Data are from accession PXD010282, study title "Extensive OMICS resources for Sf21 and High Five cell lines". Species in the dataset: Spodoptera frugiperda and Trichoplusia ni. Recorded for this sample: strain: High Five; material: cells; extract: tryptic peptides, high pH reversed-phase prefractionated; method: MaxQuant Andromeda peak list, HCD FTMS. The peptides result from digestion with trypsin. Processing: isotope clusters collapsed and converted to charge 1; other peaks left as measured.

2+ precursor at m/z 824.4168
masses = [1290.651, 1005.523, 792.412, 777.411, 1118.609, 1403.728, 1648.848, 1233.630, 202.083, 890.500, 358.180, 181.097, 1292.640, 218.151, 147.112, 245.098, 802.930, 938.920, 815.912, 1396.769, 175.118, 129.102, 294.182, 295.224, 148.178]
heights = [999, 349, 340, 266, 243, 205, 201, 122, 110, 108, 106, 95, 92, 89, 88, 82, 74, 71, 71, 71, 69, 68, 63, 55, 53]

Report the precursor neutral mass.
1646.819 Da = 2 × (m/z − 1.00728).

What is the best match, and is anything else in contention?
M[Oxidation]PIGDIDLSSVISER, 0.99

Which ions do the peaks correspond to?
175.118 is y1, 181.097 is b2-CH4SO, 245.098 is b2, 294.182 is b3-CH4SO, 358.180 is b3, 777.411 is y7, 815.912 is prec-NH3++, 890.500 is y8, 1005.523 is y9, 1118.609 is y10, 1233.630 is y11, 1290.651 is y12, 1403.728 is y13

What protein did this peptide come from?
Anillin-like isoform X1 (LOC113494262, A0A7E5VJE7, Trichoplusia ni), residues 1240 to 1254 (shared; other genes: 1).

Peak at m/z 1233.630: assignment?
Peak at m/z 1233.630, assigned y11: the last 11 residues (DIDLSSVISER), charge 1+.